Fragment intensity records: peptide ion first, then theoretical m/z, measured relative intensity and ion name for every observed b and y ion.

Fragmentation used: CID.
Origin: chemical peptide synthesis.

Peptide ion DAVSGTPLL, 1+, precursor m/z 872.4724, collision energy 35
245.186 ... 6 y2; 286.140 ... 12 b3; 342.239 ... 779 y3; 373.172 ... 12 b4; 430.193 ... 12 b5; 443.286 ... 86 y4; 500.308 ... 63 y5; 531.241 ... 1000 b6
587.340 ... 340 y6; 628.294 ... 28 b7; 686.408 ... 148 y7; 741.378 ... 491 b8; 757.445 ... 10 y8

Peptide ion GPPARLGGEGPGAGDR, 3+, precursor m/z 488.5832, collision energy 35
155.081 ... 24 b2; 174.087 ... 1 y3 2+; 175.119 ... 4 y1; 238.117 ... 1 y5 2+; 240.140 ... 1 b5 2+; 252.134 ... 3 b3; 286.643 ... 39 y6 2+; 290.146 ... 1 y2
296.682 ... 1 b6 2+; 315.154 ... 28 y7 2+; 323.171 ... 3 b4; 325.193 ... 4 b7 2+; 347.167 ... 18 y3; 353.703 ... 3 b8 2+; 379.675 ... 3 y8 2+; 408.186 ... 4 y9 2+
418.204 ... 28 y4; 418.225 ... 28 b9 2+; 446.735 ... 26 b10 2+; 475.226 ... 19 y5; 479.272 ... 23 b5; 493.239 ... 1 y11 2+; 495.262 ... 1 b11 2+; 523.773 ... 10 b12 2+
559.291 ... 23 b13 2+; 571.289 ... 9 y12 2+; 572.279 ... 36 y6; 587.802 ... 2 b14 2+; 592.357 ... 3 b6; 606.808 ... 28 y13 2+; 629.300 ... 16 y7; 645.315 ... 6 b15 2+
649.378 ... 6 b7; 655.334 ... 1000 y14 2+; 706.399 ... 3 b8; 758.343 ... 1 y8; 815.364 ... 2 y9; 835.442 ... 15 b9; 872.386 ... 1 y10; 892.464 ... 17 b10
985.470 ... 1 y11; 1046.538 ... 1 b12; 1117.575 ... 1 b13

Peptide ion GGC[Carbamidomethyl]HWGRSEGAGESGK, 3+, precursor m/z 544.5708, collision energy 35
204.134 ... 27 y2; 239.119 ... 1 y5 2+; 275.081 ... 43 b3; 291.166 ... 206 y3; 303.148 ... 7 y7 2+; 328.124 ... 1 b6 2+; 367.669 ... 25 y8 2+; 406.174 ... 82 b7 2+
411.185 ... 2 y9 2+; 412.140 ... 115 b4; 420.209 ... 13 y4; 449.690 ... 52 b8 2+; 477.230 ... 70 y5; 489.236 ... 55 y10 2+; 514.212 ... 398 b9 2+; 517.747 ... 499 y11 2+
548.267 ... 7 y6; 578.241 ... 138 b11 2+; 598.219 ... 182 b5; 605.289 ... 200 y7; 606.752 ... 122 b12 2+; 610.786 ... 1000 y12 2+; 655.241 ... 103 b6; 671.273 ... 621 b13 2+
679.316 ... 689 y13 2+; 714.789 ... 128 b14 2+; 734.332 ... 169 y8; 743.300 ... 260 b15 2+; 759.331 ... 71 y14 2+; 787.842 ... 3 y15 2+; 811.342 ... 6 b7; 821.364 ... 64 y9
898.374 ... 6 b8; 1027.416 ... 15 b9; 1034.486 ... 11 y11; 1084.438 ... 4 b10; 1155.475 ... 6 b11; 1212.496 ... 6 b12; 1220.565 ... 1 y12

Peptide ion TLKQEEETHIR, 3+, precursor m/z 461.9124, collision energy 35
172.121 ... 1 b3 2+; 175.119 ... 32 y1; 213.135 ... 62 y3 2+; 215.139 ... 94 b2; 263.658 ... 155 y4 2+; 288.203 ... 97 y2; 300.671 ... 12 b5 2+; 328.180 ... 25 y5 2+
343.234 ... 11 b3; 365.193 ... 14 b6 2+; 392.701 ... 58 y6 2+; 425.262 ... 133 y3; 429.714 ... 39 b7 2+; 457.222 ... 3 y7 2+; 471.293 ... 27 b4; 480.238 ... 11 b8 2+
521.252 ... 94 y8 2+; 526.310 ... 131 y4; 548.767 ... 33 b9 2+; 585.299 ... 1000 y9 2+; 600.335 ... 62 b5; 605.309 ... 19 b10 2+; 641.841 ... 71 y10 2+; 655.352 ... 73 y5
729.378 ... 29 b6; 784.395 ... 21 y6; 858.420 ... 22 b7; 913.437 ... 10 y7; 1041.496 ... 14 y8